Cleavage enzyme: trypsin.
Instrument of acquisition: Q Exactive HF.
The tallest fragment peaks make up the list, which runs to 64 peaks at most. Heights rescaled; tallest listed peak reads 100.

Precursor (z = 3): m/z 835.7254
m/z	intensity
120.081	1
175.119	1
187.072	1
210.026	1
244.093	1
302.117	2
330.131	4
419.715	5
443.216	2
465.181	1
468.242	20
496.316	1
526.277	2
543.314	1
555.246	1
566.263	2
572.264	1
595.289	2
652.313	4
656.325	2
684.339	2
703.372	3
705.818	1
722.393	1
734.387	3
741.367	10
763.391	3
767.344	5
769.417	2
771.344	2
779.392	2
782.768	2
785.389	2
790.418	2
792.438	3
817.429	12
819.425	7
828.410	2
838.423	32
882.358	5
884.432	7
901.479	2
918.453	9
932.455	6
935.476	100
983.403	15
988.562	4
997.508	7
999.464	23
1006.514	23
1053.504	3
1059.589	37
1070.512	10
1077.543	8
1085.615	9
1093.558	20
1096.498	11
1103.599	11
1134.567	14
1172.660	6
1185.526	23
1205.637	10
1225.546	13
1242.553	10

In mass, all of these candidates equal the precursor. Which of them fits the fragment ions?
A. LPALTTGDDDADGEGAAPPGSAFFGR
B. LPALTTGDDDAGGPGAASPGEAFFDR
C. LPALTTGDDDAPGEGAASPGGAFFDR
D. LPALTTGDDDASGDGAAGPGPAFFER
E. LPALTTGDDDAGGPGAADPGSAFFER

(A)

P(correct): 99%
Marked peaks:
mz,ion
175.12,y1
526.28,y4
684.34,y6
741.37,y7
838.42,y8
419.72,y8++
935.48,y9
468.24,y9++
1006.51,y10
1077.54,y11
1134.57,y12
496.32,b5
769.42,b8
884.43,b9
999.46,b10
1070.51,b11
1185.53,b12
1242.55,b13
918.45,y9-NH3
652.31,y14-NH3++
187.07,int DA
244.09,int ADG
120.08,Imm-F